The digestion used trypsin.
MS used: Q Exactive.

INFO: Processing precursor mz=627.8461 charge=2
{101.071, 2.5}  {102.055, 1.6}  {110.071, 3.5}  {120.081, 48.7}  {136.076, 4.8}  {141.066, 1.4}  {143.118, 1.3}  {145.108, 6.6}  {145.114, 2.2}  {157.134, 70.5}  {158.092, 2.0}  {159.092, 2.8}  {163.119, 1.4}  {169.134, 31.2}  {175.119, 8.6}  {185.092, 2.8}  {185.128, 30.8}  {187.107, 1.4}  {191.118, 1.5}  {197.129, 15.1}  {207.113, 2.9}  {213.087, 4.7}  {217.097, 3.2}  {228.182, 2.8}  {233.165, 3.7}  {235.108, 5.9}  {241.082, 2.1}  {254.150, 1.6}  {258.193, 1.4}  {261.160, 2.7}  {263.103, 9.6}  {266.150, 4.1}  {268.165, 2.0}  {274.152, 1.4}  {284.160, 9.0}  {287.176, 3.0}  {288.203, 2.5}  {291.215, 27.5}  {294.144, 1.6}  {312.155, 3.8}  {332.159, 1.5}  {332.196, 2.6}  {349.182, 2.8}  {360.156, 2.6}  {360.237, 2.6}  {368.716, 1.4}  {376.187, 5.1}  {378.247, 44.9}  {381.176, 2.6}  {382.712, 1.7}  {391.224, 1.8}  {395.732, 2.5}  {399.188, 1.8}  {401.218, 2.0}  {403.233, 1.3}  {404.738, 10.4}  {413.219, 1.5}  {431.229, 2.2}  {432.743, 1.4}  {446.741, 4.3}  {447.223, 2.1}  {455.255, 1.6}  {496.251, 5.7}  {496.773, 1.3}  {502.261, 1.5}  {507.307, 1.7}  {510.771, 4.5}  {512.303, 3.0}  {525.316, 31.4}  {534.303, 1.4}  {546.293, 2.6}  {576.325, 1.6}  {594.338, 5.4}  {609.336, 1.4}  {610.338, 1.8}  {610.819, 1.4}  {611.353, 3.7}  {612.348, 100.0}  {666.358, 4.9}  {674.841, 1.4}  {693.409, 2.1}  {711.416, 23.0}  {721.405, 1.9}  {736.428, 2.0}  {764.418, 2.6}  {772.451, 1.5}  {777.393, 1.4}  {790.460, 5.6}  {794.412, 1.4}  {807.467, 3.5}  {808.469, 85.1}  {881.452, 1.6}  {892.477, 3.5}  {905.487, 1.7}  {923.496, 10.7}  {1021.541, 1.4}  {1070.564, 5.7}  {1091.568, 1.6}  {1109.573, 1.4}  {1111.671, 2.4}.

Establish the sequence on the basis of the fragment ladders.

The precursor has m/z 627.8461 and charge 2+, which gives a neutral mass of 1253.678 Da.

y-ion ladder, read starting at the C-terminus, from H2O plus a proton (19.018):
y1 291.215: +272.197 = K(+144.10)
y2 378.247: +87.032 = S
y3 525.316: +147.069 = F
y4 612.348: +87.032 = S
y5 711.416: +99.068 = V
y6 808.469: +97.053 = P
y7 923.496: +115.027 = D
y8 1070.564: +147.068 = F
Last y -> MH+ (whole peptide): 184.12 = a gap, perhaps A + L/I

Stepping through the b ions from the N-terminus, beginning from a proton (1.007):
b2 185.128: +184.121 = a gap, perhaps A + L/I
b3 332.196: +147.068 = F
b4 447.223: +115.027 = D

That gives <184.121>FDPVSFSK[iTRAQ4plex]; these steps do not settle the rest.

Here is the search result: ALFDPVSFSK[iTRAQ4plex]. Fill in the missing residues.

The gap of 184.121 is AL, calculated 184.121.
Calculated mass 1253.678 Da; observed 1253.678 Da.

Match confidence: confident
Identified fragments: 120.081 [immonium F] | 145.108 [whole tag] | 157.134 [a2] | 169.134 [internal-PV-CO] | 185.092 [internal-DP-CO] | 185.128 [b2] | 187.107 [internal-VS] | 197.129 [internal-PV] | 207.113 [internal-SF-CO] | 213.087 [internal-DP] | 217.097 [internal-SF-H2O] | 233.165 [internal-LF-CO] | 235.108 [internal-SF] | 261.160 [internal-LF] | 263.103 [internal-FD] | 266.150 [internal-PVS-H2O] | 284.160 [internal-PVS] | 291.215 [y1] | 312.155 [internal-DPV] | 332.196 [b3] | 360.156 [internal-FDP] | 360.237 [y2-H2O] | 376.187 [internal-LFD] | 378.247 [y2] | 395.732 [y6-H2O^2] | 399.188 [internal-DPVS] | 404.738 [y6^2] | 431.229 [internal-PVSF] | 447.223 [b4] | 507.307 [y3-H2O] | 525.316 [y3] | 594.338 [y4-H2O] | 612.348 [y4] | 693.409 [y5-H2O] | 711.416 [y5] | 790.460 [y6-H2O] | 808.469 [y6] | 905.487 [y7-H2O] | 923.496 [y7] | 1070.564 [y8]